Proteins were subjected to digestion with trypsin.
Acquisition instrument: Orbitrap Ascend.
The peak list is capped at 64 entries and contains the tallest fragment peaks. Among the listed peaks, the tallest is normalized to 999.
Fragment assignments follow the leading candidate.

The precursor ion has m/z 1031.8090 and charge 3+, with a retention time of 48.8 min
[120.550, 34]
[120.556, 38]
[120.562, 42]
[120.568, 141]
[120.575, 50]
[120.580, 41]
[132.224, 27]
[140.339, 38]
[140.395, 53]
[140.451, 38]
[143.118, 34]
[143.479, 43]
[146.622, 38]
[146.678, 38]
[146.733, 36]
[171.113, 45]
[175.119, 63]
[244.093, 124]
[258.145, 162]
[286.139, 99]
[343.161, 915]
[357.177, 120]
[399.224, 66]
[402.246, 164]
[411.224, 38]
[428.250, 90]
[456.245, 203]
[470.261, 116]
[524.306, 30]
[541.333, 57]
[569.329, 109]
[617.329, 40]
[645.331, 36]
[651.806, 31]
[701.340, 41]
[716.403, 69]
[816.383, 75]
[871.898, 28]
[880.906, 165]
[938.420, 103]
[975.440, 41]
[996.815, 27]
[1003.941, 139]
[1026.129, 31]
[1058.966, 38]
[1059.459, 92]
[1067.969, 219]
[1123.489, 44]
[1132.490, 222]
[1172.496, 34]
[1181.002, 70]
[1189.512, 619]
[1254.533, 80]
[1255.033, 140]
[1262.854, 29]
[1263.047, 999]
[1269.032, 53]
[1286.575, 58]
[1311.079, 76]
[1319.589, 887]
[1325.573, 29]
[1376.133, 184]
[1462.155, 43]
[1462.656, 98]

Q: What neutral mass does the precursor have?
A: With 1.00728 as the proton mass, (m/z − 1.00728) × 3 = 3092.405 Da.

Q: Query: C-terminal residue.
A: Arginine [R].

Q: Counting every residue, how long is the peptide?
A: Peptide length = 25 residues.

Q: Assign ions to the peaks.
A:
ion	m/z
y20++	1263.047
b3	343.161
y21++	1319.589
y19++	1189.512
y18++	1132.490
y17++	1067.969
b4	456.245
y22++	1376.133
y14++	880.906
y3	402.246
internal D(+57.02)I-CO	258.145
y20-NH3++ 13C	1255.033
y16++	1003.941
internal AD(+57.02)	244.093
internal AD(+57.02)I	357.177
internal AD(+57.02)IL	470.261
b5	569.329
y15++	938.420
internal D(+57.02)I	286.139
b12	1462.656
y17-NH3++	1059.459
a4	428.250
y20-NH3++	1254.533
y21-NH3++	1311.079
y13++	816.383
y19-NH3++	1181.002
b6	716.403
internal D(+57.02)IL	399.224
y1	175.119
a5	541.333
b2	171.113
y18-H2O++	1123.489
y23++	1462.155
y11++	701.340
y17-H2O++	1058.966
y5	645.331
a2	143.118
precursor-NH3+++	1026.129
y10++	651.806
y14-H2O++	871.898

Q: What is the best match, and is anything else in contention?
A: VAD(+57.02)ILFNEQMDETEVEERNEQDVQR - 85%

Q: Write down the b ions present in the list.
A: b2, b3, b4, b5, b6 and b12.

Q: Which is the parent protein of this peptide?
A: Condensin complex subunit dpy-26 (dpy-26, G5EGE9), residues 685 to 709.